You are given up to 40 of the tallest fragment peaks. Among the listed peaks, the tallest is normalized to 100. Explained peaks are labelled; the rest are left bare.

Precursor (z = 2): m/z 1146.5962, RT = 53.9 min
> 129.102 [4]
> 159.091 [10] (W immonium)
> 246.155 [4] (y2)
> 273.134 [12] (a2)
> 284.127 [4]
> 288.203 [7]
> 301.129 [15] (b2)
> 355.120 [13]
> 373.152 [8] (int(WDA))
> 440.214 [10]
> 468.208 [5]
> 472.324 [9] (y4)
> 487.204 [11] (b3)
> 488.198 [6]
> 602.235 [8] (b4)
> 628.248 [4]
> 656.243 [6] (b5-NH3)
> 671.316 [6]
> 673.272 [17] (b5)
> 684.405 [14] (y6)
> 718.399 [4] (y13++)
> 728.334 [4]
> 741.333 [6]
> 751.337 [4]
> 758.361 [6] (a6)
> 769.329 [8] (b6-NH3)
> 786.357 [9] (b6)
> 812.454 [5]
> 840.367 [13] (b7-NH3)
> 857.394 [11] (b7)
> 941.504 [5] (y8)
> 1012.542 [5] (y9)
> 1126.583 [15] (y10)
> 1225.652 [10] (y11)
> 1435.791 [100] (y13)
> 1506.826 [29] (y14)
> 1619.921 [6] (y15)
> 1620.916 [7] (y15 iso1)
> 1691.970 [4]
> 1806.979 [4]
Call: NWWDALAPIVNAEQPDLIAR
Match probability: 99%
Modified residues: none
Chemical formula: C105H158N28O30
Theoretical neutral mass: 2291.1699 Da
Intensity explained: 80%
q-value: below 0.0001
Measured neutral mass: 2291.178 Da

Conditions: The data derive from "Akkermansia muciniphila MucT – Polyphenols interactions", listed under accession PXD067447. Source organism: Akkermansia muciniphila ATCC BAA-835. The sample: strain: MucT (ATCC BAA-835); material: cells; medium: basal medium; treatment: vehicle control; time: 21 h. Enzyme: trypsin. For these measurements the instrument was Orbitrap Exploris 480 and fragmentation was done by HCD.